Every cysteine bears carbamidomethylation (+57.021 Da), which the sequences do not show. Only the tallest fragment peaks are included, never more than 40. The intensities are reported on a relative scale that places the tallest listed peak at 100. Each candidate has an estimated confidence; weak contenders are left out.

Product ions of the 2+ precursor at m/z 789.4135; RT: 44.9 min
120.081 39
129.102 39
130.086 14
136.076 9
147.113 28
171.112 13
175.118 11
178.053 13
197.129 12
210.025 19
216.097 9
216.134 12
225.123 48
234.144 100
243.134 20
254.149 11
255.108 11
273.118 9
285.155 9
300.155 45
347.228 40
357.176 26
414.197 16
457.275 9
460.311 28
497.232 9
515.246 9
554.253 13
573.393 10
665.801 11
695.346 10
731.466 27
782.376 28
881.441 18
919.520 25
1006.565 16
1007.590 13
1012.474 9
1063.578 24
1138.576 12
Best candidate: (+42.01)-SLGGGTGSGMGTLLLSK
Match confidence: toss-up, 50%
Close rivals: (+42.01)-SLGGGTGSGMGTLLISK - toss-up, 50%
Fragment annotation (best match):
120.081 39 ?
129.102 39 y1-H2O+
130.086 14 y1-NH3+
136.076 9 ?
147.113 28 y1+
171.112 13 internal LG
175.118 11 ?
178.053 13 ?
197.129 12 ?
210.025 19 ?
216.097 9 internal GGT
216.134 12 y2-H2O+
225.123 48 b2-H2O+
234.144 100 y2+
243.134 20 b2+
254.149 11 ?
255.108 11 ?
273.118 9 internal GGGT
285.155 9 internal LGGG
300.155 45 b3+
347.228 40 y3+
357.176 26 b4+
414.197 16 b5+
457.275 9 ?
460.311 28 y4+
497.232 9 b6-H2O+
515.246 9 b6+
554.253 13 b7-H2O+
573.393 10 y5+
665.801 11 ?
695.346 10 ?
731.466 27 y7+
782.376 28 ?
881.441 18 ?
919.520 25 y9+
1006.565 16 y10+
1007.590 13 ?
1012.474 9 ?
1063.578 24 y11+
1138.576 12 ?

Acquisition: The sample originates from Homo sapiens. Ion dissociation was performed by HCD.